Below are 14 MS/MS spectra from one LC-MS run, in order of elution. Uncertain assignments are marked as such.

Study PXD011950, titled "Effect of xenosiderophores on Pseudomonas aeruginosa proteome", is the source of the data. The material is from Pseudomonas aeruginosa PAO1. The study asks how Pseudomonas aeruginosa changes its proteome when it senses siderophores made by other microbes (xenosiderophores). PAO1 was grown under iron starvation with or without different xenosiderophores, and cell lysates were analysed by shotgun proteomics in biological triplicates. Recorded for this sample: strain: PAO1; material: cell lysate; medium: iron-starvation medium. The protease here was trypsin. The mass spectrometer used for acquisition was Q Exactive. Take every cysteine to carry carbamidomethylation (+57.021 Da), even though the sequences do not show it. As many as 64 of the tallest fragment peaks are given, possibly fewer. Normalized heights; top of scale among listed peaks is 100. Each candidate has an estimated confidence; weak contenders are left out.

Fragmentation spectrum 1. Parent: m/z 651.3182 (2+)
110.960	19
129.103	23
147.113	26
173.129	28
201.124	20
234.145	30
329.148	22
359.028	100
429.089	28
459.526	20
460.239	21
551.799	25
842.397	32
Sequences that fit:
* GGVDLDREPESK: 90%
Marked peaks: [(842.397, "b8"), (234.145, "y2"), (147.113, "y1"), (129.103, "y1-H2O"), (329.148, "b4"), (460.239, "y4")]

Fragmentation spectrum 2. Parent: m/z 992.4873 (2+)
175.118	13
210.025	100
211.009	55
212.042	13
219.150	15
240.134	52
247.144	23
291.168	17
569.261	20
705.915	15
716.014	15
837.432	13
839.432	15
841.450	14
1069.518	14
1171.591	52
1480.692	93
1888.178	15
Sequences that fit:
* FVEKPDQATAQSYLDSGK: 60%
Marked peaks: [(1480.692, "y14"), (247.144, "b2"), (291.168, "y3"), (219.150, "a2"), (1069.518, "y10")]

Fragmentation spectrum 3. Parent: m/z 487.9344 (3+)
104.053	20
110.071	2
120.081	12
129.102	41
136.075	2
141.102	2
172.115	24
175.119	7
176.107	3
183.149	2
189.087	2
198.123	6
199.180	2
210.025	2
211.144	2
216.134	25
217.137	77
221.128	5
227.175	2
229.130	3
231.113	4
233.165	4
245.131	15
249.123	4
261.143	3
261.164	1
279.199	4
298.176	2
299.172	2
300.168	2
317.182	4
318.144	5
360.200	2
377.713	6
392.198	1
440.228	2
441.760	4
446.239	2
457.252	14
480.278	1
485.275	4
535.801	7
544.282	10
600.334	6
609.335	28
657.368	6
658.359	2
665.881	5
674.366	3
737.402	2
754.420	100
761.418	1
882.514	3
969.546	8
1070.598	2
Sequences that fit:
* MLFTSKPLSPQGR: 99%
Marked peaks: [(754.420, "y7"), (217.137, "a2"), (609.335, "y11++"), (216.134, "SK internal"), (104.053, "Imm-M"), (245.131, "b2"), (457.252, "y4"), (120.081, "Imm-F"), (544.282, "y5"), (969.546, "y9"), (535.801, "y10++"), (175.119, "y1"), (657.368, "y6"), (198.123, "SK-H2O internal"), (600.334, "y11-H2O++"), (377.713, "y7++"), (665.881, "y12++"), (221.128, "FT-CO internal"), (441.760, "y8++"), (249.123, "FT internal"), (317.182, "TSK internal"), (231.113, "FT-H2O internal"), (485.275, "y9++"), (229.130, "y4++"), (882.514, "y8"), (183.149, "PL-CO internal"), (360.200, "y3"), (189.087, "TS internal"), (299.172, "TSK-H2O internal"), (1070.598, "y10"), (298.176, "PLS internal"), (211.144, "PL internal"), (440.228, "y4-NH3"), (392.198, "b3")]

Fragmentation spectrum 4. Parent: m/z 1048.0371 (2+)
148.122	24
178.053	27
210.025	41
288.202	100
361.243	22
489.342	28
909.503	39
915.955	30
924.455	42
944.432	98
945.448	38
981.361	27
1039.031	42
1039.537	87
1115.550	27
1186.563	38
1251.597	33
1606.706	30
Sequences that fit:
* LRDLETQSQDGTFDKLTK: 60%
Marked peaks: [(1039.537, "parent-H2O++ isotope"), (924.455, "b16++"), (1039.031, "parent-H2O++"), (909.503, "y8"), (1186.563, "b10"), (915.955, "b16-NH3++"), (1606.706, "b14"), (489.342, "y4"), (361.243, "y3")]

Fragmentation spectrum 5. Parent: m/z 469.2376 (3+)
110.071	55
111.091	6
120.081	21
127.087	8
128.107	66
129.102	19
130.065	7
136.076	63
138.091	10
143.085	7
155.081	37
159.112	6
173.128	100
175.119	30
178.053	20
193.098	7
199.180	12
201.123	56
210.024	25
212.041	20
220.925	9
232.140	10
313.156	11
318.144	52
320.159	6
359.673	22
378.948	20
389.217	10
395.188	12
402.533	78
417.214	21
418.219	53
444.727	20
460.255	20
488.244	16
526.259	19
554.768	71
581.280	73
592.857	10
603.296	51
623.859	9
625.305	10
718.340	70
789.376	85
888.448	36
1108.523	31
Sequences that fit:
* VTPGYVAHYWGR: 99%
Marked peaks: [(173.128, "a2"), (789.376, "y6"), (402.533, "y10+++"), (581.280, "y4"), (554.768, "y9++"), (718.340, "y5"), (136.076, "Imm-Y"), (201.123, "b2"), (110.071, "Imm-H"), (418.219, "y3"), (318.144, "PGY internal"), (603.296, "y10++"), (155.081, "PG internal"), (888.448, "y7"), (1108.523, "y9"), (175.119, "y1"), (359.673, "y5++"), (417.214, "PGYV internal"), (444.727, "y7++"), (526.259, "y8++"), (395.188, "y6++"), (232.140, "y2"), (625.305, "PGYVAH internal"), (127.087, "PG-CO internal"), (320.159, "GYV internal")]

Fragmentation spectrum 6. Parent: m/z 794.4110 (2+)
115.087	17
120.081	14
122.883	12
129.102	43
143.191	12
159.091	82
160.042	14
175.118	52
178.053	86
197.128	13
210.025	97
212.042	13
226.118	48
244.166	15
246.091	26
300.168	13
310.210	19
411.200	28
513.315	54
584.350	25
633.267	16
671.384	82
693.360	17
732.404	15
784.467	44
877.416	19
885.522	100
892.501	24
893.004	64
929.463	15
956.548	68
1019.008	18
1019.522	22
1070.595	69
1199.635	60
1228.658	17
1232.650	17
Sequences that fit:
* TTWENATLSAPQLR: 99%
Marked peaks: [(885.522, "y8"), (671.384, "y6"), (159.091, "Imm-W"), (1070.595, "y10"), (956.548, "y9"), (1199.635, "y11"), (513.315, "y4"), (175.118, "y1"), (226.118, "PQ internal"), (784.467, "y7"), (584.350, "y5"), (693.360, "y12++")]

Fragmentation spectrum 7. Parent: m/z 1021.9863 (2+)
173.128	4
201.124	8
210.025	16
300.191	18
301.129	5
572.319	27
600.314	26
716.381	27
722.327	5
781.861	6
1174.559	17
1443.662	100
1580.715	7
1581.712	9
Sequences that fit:
* SIVYHPGDASANDWLNQR: 90%
Marked peaks: [(1443.662, "y13"), (572.319, "a5"), (716.381, "y5"), (600.314, "b5"), (300.191, "b3"), (1174.559, "y10"), (1581.712, "y14 isotope"), (201.124, "b2"), (1580.715, "y14"), (781.861, "y14-H2O++"), (301.129, "YH internal"), (722.327, "y13++"), (173.128, "a2")]

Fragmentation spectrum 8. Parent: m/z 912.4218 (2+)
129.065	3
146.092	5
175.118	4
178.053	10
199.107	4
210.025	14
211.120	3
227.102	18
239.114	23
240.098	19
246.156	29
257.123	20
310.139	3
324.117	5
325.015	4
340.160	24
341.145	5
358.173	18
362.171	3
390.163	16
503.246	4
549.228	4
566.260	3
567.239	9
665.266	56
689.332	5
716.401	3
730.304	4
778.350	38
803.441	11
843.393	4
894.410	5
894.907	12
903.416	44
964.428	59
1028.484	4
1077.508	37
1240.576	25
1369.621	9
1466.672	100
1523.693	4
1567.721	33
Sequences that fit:
* QQTPEYLWIGCSDAR: 99%
Marked peaks: [(1466.672, "y12"), (964.428, "y8"), (665.266, "y6"), (903.416, "parent-H2O++"), (778.350, "y7"), (1077.508, "y9"), (1567.721, "y13"), (246.156, "y2"), (1240.576, "y10"), (340.160, "b3-H2O"), (239.114, "b2-H2O"), (257.123, "b2"), (240.098, "b2-NH3"), (227.102, "PE internal"), (358.173, "b3"), (390.163, "PEY internal"), (567.239, "b5-NH3"), (1369.621, "y11"), (341.145, "b3-NH3"), (689.332, "PEYLW internal"), (503.246, "PEYL internal"), (175.118, "y1"), (730.304, "b6-NH3"), (199.107, "TP internal"), (843.393, "b7-NH3"), (1028.484, "b8-H2O"), (566.260, "b5-H2O")]

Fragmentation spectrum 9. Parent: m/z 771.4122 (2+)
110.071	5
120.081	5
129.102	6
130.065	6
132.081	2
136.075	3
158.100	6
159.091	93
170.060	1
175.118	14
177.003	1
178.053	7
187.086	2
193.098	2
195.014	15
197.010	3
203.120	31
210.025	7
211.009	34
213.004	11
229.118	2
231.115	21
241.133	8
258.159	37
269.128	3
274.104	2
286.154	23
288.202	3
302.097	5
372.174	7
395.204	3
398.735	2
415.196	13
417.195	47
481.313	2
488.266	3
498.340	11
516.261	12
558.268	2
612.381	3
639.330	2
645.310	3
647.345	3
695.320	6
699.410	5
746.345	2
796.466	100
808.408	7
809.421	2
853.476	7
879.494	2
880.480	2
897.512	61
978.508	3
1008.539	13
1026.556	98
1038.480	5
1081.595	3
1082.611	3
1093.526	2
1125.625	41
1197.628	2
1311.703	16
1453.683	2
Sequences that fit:
* MVWVETPSNPLLR: 99%
Marked peaks: [(796.466, "y7"), (1026.556, "y9"), (159.091, "Imm-W"), (897.512, "y8"), (417.195, "b3"), (1125.625, "y10"), (258.159, "VW-CO internal"), (203.120, "a2"), (286.154, "VW internal"), (231.115, "b2"), (1311.703, "y11"), (175.118, "y1"), (1008.539, "y9-H2O"), (415.196, "WVE internal"), (516.261, "b4"), (498.340, "y4"), (699.410, "y6"), (612.381, "y5"), (645.310, "b5"), (288.202, "y2"), (647.345, "y11-H2O++"), (488.266, "a4"), (229.118, "VE internal"), (879.494, "y8-H2O"), (746.345, "b6"), (398.735, "y7++"), (880.480, "y8-NH3"), (481.313, "y4-NH3")]

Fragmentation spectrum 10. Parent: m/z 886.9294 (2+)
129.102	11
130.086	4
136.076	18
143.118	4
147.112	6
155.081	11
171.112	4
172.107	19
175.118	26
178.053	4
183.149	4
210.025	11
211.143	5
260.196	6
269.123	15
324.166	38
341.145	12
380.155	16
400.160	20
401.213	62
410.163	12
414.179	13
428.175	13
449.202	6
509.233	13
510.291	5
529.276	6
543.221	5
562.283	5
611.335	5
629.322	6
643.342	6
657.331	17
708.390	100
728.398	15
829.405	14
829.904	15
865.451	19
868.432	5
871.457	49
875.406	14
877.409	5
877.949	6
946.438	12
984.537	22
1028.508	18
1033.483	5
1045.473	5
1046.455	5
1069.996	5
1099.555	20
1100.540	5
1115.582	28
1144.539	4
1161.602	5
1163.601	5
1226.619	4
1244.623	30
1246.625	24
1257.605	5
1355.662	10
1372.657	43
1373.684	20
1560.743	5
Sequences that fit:
* (-17.03)-QTGASVFAYHVLDPER: 90%
Marked peaks: [(401.213, "y3"), (1372.657, "b13"), (175.118, "y1"), (1246.625, "y10"), (1099.555, "y9"), (865.451, "y7"), (1028.508, "y8"), (136.076, "Imm-Y"), (728.398, "y6"), (428.175, "b5"), (509.233, "b6-H2O"), (341.145, "b4"), (410.163, "b5-H2O"), (629.322, "y5"), (1257.605, "b12"), (1045.473, "b10"), (1144.539, "b11")]
Further peaks fit a co-eluting peptide: GGPGMQEMLYPTSYLK (2+, m/z 886.42): y1 147.112, y2 260.196, b4 269.123, y4 510.291, y5 611.335, y6 708.390, y7 871.457, y8 984.537, y9 1115.582, y10 1244.623, y13 1560.743

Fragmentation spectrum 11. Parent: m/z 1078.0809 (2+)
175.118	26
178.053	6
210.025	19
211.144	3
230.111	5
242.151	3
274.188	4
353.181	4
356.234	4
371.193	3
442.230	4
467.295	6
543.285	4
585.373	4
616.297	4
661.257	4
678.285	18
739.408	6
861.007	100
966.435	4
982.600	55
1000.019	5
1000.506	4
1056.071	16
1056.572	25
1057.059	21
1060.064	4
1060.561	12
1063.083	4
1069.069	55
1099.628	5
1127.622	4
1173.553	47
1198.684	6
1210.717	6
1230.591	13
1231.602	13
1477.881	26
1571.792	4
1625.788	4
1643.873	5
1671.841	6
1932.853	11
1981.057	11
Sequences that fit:
* MTSDSRPAVLDLIGNTPLVR: 90%
Marked peaks: [(861.007, "y16++"), (1069.069, "parent-H2O++"), (982.600, "y9"), (1173.553, "b11"), (1477.881, "y14"), (175.118, "y1"), (678.285, "b6"), (1981.057, "b19"), (1671.841, "b16"), (739.408, "y7-NH3"), (1210.717, "y11"), (467.295, "y4-NH3"), (274.188, "y2"), (585.373, "y5"), (661.257, "b6-NH3"), (211.144, "PL internal")]

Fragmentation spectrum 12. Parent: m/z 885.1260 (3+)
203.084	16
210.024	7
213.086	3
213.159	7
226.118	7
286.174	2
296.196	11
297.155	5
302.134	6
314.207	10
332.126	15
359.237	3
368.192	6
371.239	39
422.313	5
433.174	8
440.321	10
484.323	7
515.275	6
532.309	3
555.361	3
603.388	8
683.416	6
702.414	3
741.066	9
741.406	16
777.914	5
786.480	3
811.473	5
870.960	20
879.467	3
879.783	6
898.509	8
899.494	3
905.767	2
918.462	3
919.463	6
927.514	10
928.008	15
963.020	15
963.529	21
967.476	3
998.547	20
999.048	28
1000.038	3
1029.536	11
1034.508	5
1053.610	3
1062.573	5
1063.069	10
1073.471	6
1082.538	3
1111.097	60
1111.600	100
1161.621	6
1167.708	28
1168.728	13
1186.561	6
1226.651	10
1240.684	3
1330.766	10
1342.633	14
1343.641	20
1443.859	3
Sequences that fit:
* MAETPQAALGELALLDAGERQEALR: 90%
Marked peaks: [(1111.600, "y21++ isotope"), (1111.097, "y21++"), (999.048, "y19++ isotope"), (963.529, "y18++ isotope"), (870.960, "y16++"), (998.547, "y19++"), (203.084, "b2"), (332.126, "b3"), (963.020, "y18++"), (928.008, "y17++ isotope"), (1029.536, "y9"), (927.514, "y17++"), (1063.069, "y20++ isotope"), (433.174, "b4"), (515.275, "y9++"), (302.134, "AET internal"), (1161.621, "y22++"), (368.192, "PQAA internal"), (297.155, "PQA internal"), (1062.573, "y20++"), (359.237, "y3")]

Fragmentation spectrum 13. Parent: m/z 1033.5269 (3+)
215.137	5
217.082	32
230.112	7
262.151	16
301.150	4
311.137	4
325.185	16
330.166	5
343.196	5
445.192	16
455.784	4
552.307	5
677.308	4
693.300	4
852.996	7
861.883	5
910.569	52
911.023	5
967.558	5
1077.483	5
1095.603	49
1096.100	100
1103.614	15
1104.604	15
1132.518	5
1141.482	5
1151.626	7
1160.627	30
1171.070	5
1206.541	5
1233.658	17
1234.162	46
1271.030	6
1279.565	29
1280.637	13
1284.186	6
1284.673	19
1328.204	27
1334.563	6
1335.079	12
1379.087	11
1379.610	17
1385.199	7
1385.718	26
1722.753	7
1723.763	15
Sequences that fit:
* SELDSTFEPCLDRPLAEIDPVELAILR: 90%
Marked peaks: [(1096.100, "y19++ isotope"), (910.569, "y8"), (1095.603, "y19++"), (1234.162, "y21++ isotope"), (217.082, "b2"), (1279.565, "b11"), (1233.658, "y21++"), (445.192, "b4"), (852.996, "y15++"), (1385.199, "y24++"), (1151.626, "y20-NH3++"), (1284.186, "y22++"), (330.166, "b3"), (455.784, "y8++")]

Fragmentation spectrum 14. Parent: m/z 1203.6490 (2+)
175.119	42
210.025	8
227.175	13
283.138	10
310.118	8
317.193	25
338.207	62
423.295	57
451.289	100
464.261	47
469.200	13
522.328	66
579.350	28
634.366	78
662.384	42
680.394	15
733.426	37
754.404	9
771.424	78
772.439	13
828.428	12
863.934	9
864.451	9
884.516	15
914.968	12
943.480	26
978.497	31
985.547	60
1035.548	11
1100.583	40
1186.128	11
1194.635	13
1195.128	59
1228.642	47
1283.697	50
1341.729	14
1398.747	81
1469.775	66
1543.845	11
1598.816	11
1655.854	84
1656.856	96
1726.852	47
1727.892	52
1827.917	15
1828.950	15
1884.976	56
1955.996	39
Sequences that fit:
* (-17.03)-QLLLAGTAGEAGLQDTLHGLFAAR: 99%
Marked peaks: [(451.289, "b4"), (1656.856, "y16 isotope"), (1655.854, "y16"), (1398.747, "y13"), (634.366, "y6"), (771.424, "y7"), (522.328, "b5"), (1469.775, "y14"), (338.207, "b3"), (985.547, "y9"), (1195.128, "parent-NH3++"), (423.295, "a4"), (464.261, "y4"), (1228.642, "y11"), (175.119, "y1"), (662.384, "b7-H2O"), (1100.583, "y10"), (1955.996, "y20"), (733.426, "b8-H2O"), (978.497, "y20++"), (579.350, "b6"), (317.193, "y3"), (680.394, "b7"), (884.516, "y8"), (1827.917, "y18"), (1341.729, "y12"), (227.175, "LL internal"), (1194.635, "parent-H2O++"), (828.428, "y16++"), (1598.816, "y15"), (754.404, "y7-NH3")]